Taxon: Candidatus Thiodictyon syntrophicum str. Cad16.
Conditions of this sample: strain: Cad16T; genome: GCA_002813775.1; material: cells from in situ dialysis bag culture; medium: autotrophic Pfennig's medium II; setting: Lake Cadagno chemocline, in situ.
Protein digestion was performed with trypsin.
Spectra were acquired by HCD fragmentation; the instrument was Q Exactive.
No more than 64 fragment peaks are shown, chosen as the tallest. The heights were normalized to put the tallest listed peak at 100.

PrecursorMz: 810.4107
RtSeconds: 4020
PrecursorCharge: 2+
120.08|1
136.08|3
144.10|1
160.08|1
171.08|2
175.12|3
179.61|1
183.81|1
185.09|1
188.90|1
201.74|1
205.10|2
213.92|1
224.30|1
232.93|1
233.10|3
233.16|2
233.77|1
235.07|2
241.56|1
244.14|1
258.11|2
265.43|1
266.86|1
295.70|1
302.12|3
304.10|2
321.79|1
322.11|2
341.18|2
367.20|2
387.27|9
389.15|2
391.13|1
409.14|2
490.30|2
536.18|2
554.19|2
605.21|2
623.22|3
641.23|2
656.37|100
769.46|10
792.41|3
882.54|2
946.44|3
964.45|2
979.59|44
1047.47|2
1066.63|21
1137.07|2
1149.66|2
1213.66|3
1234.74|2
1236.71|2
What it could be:
  MTSSM[Oxidation]SPLIPGDVLR, 0.99
Mods: oxidation on M5
Chemical formula: C68H118N18O23S2
Monoisotopic mass: 1618.8059 Da
Error: +0.6 ppm
Cleavages seen: 9 of 14
Organism: Candidatus Thiodictyon
Labelled peaks: y(1) 175.12, y(3) 387.27, y(6) 656.37, y(7) 769.46, y(8) 882.54, y(9) 979.59, y(9)^2 490.30, y(10) 1066.63, y(11) 1213.66, b(2) 233.10, b(5) 554.19, b(6) 641.23, b(9) 964.45, y(11)-CH4SO 1149.66, b(3)-H2O 302.12, b(4)-H2O 389.15, b(5)-H2O 536.18, b(6)-H2O 623.22, b(9)-H2O 946.44, a(2) 205.10, int SP 185.09, int SM[Oxidation] 235.07, int SSM[Oxidation]-H2O 304.10, int SSM[Oxidation] 322.11, int SSM[Oxidation]S 409.14